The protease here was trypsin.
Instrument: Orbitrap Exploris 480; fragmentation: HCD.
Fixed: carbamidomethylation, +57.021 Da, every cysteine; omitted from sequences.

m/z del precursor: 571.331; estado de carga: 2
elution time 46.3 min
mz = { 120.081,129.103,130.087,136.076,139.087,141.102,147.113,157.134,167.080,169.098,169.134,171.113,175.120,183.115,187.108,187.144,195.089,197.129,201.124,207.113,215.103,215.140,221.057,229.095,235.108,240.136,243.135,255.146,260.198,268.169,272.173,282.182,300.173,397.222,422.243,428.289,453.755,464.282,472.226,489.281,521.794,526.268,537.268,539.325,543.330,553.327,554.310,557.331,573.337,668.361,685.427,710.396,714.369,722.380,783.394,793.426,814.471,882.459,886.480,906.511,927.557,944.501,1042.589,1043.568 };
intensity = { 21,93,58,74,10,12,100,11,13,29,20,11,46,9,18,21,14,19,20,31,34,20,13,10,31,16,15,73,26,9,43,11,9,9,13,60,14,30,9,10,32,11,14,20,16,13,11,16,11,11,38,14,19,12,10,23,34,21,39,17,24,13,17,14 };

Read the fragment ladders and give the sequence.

The 2+ precursor ion, m/z 571.331, has neutral mass 1140.647 Da.

y ladder (C-terminus first), start = water + proton (19.018):
y1 147.113: +128.095 = K
y2 260.198: +113.085 = L/I
y4 428.289: +168.091 = a gap that may be A + P (this step gives no order)
y5 557.331: +129.042 = E
y6 685.427: +128.096 = K
y7 814.471: +129.044 = E
y8 927.557: +113.086 = L/I
y9 1042.589: +115.032 = D
Remaining mass between the last y ion and MH+: 99.07 = V

b ions in order from the N-terminus, measured from a proton (1.007):
b2 215.103: +214.096 = a gap that may be D + V (this step gives no order)
b? 714.369: +499.266 = a stretch that the mass alone does not identify
b? 882.459: +168.090 = a gap that may be A + P (this step gives no order)
Delta mass, final b ion to full peptide (MH+ minus water): 241.19 = a gap that may be K + L/I (this step gives no order)

These steps get as far as VDLEKE{168.090}LK, leaving the gaps open. L is written for L/I.

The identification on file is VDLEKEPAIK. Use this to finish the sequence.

Gap 168.090 -> PA (168.090)
Calculated mass 1140.639 Da; observed 1140.647 Da.

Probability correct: 99%
Assigned peaks:
129.103 y1-18
130.087 y1-17
147.113 y1
187.108 a2
215.103 b2
260.198 y2
282.182 int. PAI
428.289 y4
464.282 y8^2
521.794 y9^2
539.325 y5-18
557.331 y5
685.427 y6
714.369 b6
814.471 y7
882.459 b8
927.557 y8
1042.589 y9